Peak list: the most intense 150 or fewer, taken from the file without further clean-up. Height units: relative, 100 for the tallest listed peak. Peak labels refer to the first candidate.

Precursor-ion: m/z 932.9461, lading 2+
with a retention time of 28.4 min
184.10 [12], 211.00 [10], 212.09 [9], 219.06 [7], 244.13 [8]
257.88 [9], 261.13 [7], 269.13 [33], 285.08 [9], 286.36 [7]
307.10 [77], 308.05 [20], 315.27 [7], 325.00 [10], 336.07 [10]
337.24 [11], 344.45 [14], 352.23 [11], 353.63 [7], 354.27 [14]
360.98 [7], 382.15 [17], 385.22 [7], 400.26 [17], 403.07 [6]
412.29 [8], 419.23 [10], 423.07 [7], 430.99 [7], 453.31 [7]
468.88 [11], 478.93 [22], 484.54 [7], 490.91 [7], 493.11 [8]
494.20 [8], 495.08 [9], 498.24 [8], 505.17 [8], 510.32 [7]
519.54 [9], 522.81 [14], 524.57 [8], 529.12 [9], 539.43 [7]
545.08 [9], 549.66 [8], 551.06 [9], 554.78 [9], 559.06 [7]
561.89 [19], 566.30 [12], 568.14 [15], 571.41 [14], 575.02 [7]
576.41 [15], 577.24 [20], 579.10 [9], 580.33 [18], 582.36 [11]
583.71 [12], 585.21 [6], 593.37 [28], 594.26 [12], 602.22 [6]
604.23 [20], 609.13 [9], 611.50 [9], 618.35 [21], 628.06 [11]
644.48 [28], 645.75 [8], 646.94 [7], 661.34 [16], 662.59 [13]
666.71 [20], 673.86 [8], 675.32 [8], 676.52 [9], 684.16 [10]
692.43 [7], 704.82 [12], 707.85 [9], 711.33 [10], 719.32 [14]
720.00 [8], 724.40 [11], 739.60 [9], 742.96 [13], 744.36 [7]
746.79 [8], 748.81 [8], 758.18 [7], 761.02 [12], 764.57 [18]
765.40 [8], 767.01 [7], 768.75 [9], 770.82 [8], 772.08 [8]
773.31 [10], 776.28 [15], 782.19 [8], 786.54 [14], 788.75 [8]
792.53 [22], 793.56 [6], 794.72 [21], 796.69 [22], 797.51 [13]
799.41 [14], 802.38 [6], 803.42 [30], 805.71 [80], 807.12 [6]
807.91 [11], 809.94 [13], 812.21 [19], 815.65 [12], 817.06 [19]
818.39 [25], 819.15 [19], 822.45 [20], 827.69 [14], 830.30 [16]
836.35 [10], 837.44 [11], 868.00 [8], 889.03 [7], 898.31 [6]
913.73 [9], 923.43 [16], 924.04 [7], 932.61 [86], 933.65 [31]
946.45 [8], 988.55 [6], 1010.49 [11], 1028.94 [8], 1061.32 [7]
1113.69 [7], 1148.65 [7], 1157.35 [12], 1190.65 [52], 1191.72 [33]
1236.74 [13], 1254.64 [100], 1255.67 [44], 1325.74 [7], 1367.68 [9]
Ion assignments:
ion	m/z
y3 +GGK	261.13
y5 +TG	419.23
y7 +GQ	604.23
y8 +A	675.32
y9 +M[+15.9949]	822.45
y10 +T	923.43
y11 +S	1010.49
y13 +PF	1254.64
y13 2+	628.06
y14 +L	1367.68
b6	498.24
b7 +L	611.50
b12	1190.65
b7-H2O	593.37
b9-H2O	837.44
precursor-H2O 2+	924.04
b12 13C	1191.72
y13 13C	1255.67
Best match: GATPNGLPFSTM[+15.9949]AGQTGGGK
Estimated probability: 99%
Not ruled out: -
Modified residues: oxidation on M12 | Molecular formula: C78H125N23O28S | Bonds covered: 9 of 19 | Measured neutral mass: 1863.878 Da | Residues whose order the peaks leave open: G1-G6, P8-F9, G14-Q15, T16-G17, G18-K20

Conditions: Sample details: organism: Ruminiclostridium cellulolyticum + Desulfovibrio vulgaris + Methanospirillum hungatei + Methanosaeta concilii; strain: H10 + Hildenborough + JF-1 + GP6; material: cells (quad-culture cell pellet); medium: modified VM medium with 10 g/L cellulose. Digestion protease: trypsin. Peptides were fragmented with HCD and the spectra were recorded on LTQ Orbitrap Elite. Low-resolution MS/MS; allow 0.5 m/z on fragment masses.